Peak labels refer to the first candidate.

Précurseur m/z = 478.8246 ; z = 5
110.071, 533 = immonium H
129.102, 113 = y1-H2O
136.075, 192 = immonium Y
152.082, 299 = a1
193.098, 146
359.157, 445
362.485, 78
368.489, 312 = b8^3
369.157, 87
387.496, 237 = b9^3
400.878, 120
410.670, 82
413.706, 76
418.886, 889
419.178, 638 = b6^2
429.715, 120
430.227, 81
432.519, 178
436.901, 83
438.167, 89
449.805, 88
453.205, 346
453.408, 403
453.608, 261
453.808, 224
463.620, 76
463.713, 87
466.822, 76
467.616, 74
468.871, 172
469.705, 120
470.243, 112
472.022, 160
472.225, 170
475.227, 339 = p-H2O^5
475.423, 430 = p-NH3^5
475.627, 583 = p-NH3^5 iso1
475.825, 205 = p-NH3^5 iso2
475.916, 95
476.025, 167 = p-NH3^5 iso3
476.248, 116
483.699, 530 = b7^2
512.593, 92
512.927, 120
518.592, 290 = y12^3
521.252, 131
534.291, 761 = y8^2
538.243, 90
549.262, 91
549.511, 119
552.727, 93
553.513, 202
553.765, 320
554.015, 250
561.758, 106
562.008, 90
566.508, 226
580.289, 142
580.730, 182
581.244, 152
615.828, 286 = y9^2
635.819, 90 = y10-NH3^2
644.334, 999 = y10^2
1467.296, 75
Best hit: [Acetyl]-HEERQDEHGYISRC[Carbamidomethyl]FTRK - 0.90
Elemental formula: C100H152N34O33S
Calculated mass: 2389.0982 Da
Error: -4.8 ppm
Intensity explained: 48%
Source protein: Heat shock protein beta-1 (HSPB1, P04792)
Organism: Homo sapiens
Measured neutral mass: 2389.087 Da
Residues whose order the peaks leave open: H1-D6, I11-K18

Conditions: Organism(s): Homo sapiens. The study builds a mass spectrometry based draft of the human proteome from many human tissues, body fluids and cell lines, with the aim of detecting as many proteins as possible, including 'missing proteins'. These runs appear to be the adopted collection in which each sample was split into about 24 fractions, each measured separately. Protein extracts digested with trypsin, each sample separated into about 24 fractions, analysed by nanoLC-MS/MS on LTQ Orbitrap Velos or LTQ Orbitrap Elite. Proteolysis: trypsin. Peptide fragmentation: HCD.